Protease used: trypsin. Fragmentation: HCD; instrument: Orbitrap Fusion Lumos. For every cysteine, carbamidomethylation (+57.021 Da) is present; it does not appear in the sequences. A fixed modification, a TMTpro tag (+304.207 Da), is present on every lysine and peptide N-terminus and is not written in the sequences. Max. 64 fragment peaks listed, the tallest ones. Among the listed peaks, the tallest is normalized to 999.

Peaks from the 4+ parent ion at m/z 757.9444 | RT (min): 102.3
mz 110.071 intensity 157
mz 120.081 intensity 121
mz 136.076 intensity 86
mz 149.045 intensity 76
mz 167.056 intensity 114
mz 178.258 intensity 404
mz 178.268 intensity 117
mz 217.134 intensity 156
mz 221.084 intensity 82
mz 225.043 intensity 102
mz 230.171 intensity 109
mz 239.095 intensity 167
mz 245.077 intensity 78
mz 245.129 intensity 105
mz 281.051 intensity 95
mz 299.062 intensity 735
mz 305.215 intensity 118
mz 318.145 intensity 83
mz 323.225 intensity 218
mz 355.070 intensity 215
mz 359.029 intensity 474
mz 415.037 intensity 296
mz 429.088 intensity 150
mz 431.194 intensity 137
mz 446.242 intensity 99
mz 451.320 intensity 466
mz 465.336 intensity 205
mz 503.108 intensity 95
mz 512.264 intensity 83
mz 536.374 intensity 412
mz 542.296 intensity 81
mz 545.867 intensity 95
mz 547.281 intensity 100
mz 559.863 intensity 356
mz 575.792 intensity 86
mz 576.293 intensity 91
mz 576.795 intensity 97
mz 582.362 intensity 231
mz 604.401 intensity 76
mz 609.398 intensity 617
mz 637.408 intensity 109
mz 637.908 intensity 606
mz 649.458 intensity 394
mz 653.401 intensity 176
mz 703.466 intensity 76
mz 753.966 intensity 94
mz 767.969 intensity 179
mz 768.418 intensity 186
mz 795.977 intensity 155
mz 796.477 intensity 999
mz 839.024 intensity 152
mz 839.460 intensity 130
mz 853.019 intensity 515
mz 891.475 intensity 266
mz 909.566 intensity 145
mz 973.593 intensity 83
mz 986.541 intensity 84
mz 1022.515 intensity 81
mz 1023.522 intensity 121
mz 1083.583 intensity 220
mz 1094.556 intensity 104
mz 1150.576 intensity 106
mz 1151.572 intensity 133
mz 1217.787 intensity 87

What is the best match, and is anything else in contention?
KGPNIVGPYGILQPFADAMK (confident, 99%)

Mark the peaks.
796.477: b(10)++ | 609.398: b(6)++ | 637.908: b(7)++ | 853.019: b(11)++ | 451.320: y(1)+ | 559.863: b(5)++ | 582.362: y(2)+ | 1083.583: y(7)+ | 768.418: y(4)+ | 767.969: b(9)++ | 653.401: y(3)+ | 217.134: internal-PF-CO | 909.566: b(12)++ | 431.194: internal-PFAD | 839.460: y(5)+ | 120.081: F immonium | 305.215: cleaved tag | 245.129: internal-PF | 1217.787: b(6)+ | 136.076: Y immonium | 318.145: internal-GPY | 973.593: b(13)++ | 542.296: y(7)++